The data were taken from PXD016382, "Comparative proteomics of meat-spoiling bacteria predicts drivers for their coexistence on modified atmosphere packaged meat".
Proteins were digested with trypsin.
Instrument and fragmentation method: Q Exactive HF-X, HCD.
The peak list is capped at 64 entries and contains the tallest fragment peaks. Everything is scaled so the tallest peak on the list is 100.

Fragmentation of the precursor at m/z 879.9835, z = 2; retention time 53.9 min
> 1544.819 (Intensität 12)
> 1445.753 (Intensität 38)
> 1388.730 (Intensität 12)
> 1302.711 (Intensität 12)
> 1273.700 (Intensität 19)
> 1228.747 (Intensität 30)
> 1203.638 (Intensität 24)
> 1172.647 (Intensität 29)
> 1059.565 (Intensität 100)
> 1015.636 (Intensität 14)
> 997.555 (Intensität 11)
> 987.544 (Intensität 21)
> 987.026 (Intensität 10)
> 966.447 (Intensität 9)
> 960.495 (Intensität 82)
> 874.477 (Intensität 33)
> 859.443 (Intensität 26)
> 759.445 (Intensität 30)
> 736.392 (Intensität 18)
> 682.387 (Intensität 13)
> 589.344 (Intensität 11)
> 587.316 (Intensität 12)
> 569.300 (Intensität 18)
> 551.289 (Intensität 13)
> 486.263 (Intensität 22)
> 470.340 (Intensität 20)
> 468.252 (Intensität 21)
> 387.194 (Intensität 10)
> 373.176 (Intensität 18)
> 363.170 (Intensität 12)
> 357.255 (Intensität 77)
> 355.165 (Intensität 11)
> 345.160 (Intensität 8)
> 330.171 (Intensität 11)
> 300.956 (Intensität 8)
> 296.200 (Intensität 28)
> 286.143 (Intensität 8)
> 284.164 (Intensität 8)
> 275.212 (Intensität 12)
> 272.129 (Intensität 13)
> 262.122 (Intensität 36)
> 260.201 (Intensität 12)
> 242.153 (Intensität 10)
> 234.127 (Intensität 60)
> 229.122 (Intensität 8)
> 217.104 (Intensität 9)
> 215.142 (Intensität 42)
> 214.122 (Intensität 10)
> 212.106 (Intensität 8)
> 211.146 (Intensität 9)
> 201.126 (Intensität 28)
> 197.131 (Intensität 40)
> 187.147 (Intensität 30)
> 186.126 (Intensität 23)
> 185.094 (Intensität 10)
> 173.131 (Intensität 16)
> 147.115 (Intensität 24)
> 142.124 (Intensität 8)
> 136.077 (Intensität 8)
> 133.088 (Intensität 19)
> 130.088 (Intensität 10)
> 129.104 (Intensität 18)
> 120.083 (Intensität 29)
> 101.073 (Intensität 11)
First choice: LTVGDTIVTC[Carbamidomethyl]NDLPIK, probability 99%
Molecular formula: C76H131N19O26S; Calculated mass: 1757.9233 Da; Error: +16.5 ppm; From protein: Topological determinant of cell division (CKN69_00355, A0A7Z8G690); Species: Carnobacterium divergens; Residues the ladder does not order: L1-T2, C10-D12
Identified fragments:
y1 147.115
y2 260.201
y3 357.255
y4 470.340
y7 859.443
y8 960.495
y9 1059.565
y10 1172.647
y11 1273.700
y12 1388.730
y13 1445.753
y14 1544.819
b2 215.142
b5 486.263
b6 587.316
y1-H2O 129.104
y1-NH3 130.088
b2-H2O 197.131
b3-H2O 296.200
b5-H2O 468.252
b6-H2O 569.300
b7-H2O 682.387
a2 187.147
int. TV-CO 173.131
int. TV 201.126
int. LP 211.146
int. DL 229.122
int. VGD 272.129
int. DTI 330.171
int. TVGD 373.176
int. GDTI 387.194